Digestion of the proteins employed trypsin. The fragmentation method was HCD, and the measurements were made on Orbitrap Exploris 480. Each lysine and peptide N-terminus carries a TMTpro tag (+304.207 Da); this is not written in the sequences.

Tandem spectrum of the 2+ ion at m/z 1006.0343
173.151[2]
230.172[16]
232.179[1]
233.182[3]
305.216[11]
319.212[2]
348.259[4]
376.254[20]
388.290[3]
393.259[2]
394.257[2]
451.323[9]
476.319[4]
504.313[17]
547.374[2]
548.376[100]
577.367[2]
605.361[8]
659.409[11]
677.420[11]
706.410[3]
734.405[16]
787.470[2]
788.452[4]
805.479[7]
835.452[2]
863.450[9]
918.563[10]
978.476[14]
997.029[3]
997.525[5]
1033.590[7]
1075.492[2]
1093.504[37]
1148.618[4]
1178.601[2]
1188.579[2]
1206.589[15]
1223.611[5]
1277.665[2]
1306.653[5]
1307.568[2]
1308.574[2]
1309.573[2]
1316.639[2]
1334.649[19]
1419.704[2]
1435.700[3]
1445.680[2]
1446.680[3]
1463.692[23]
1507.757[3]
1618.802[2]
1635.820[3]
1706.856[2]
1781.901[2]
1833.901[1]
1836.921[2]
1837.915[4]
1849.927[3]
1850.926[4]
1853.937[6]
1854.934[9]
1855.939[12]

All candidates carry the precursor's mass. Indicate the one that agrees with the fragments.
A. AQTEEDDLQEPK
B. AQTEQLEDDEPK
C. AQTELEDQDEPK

A: AQTEEDDLQEPK. Match counts for b and y ions: 20 for A, 12 for B and 12 for C.

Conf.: firm, 99%
Peak labels: y_1 at 451.323 | y_2 at 548.376 | y_3 at 677.420 | y_4 at 805.479 | y_5 at 918.563 | y_6 at 1033.590 | y_7 at 1148.618 | y_8 at 1277.665 | y_10 at 1507.757 | y_11 at 1635.820 | b_1 at 376.254 | b_2 at 504.313 | b_3 at 605.361 | b_4 at 734.405 | b_5 at 863.450 | b_6 at 978.476 | b_7 at 1093.504 | b_8 at 1206.589 | b_9 at 1334.649 | b_10 at 1463.692 | y_3-H2O at 659.409 | y_4-H2O at 787.470 | y_4-NH3 at 788.452 | b_7-H2O at 1075.492 | b_8-H2O at 1188.579 | b_9-H2O at 1316.639 | b_10-H2O at 1445.680 | a_1 at 348.259 | a_2 at 476.319 | a_3 at 577.367 | a_4 at 706.410 | a_5 at 835.452 | a_8 at 1178.601 | a_9 at 1306.653 | a_10 at 1435.700 | precursor-H2O++ at 997.029 | precursor-NH3++ at 997.525 | cleaved tag at 305.216 | b_10-H2O M+1 at 1446.680